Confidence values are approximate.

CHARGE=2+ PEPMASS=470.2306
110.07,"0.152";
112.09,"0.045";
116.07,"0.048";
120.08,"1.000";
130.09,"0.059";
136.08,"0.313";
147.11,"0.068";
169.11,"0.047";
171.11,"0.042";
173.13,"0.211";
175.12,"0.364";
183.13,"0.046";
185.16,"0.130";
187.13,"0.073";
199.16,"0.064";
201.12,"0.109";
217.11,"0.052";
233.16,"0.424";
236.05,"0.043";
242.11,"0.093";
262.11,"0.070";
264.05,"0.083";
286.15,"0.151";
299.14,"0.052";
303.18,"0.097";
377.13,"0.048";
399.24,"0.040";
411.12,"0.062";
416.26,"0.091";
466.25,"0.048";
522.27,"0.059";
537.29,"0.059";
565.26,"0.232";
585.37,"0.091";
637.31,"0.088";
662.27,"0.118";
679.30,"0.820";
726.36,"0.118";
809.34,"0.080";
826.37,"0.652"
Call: IFNC(+45.99)IQR (confidence 0.99)
Modifications: methylthio (MMTS) blocking on C4; Calculated mass: 938.4466 Da; Mass error: +0.0 ppm; Intensity explained: 68%; Bonds covered: 6 of 6; Protein: Glutathione S-transferase 3, mitochondrial (MGST3, A0A8V0Y9R9); Location: 53-59; Taxon: Gallus gallus; Observed mass: 938.447 Da; Order not fixed by the main ion series: none
Peak assignments: 120.08 F immonium | 679.30 y5 | 826.37 y6 | 233.16 a2 | 175.12 y1 | 565.26 y4 | 286.15 y2-NH3 | 662.27 y5-NH3 | 303.18 y2 | 416.26 y3 | 264.05 internal NC(+45.99) | 809.34 y6-NH3 | 411.12 internal FNC(+45.99) | 377.13 internal NC(+45.99)I | 112.09 R-NH3 immonium | 236.05 internal NC(+45.99)-CO | 399.24 y3-NH3

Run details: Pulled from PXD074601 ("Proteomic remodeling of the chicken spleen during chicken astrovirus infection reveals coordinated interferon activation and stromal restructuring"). Sample organism: Gallus gallus. The sample: strain: specific-pathogen-free White Leghorn; material: spleen; time: 4 days post-infection. Cleavage enzyme: trypsin. Instrument for these spectra: Q Exactive.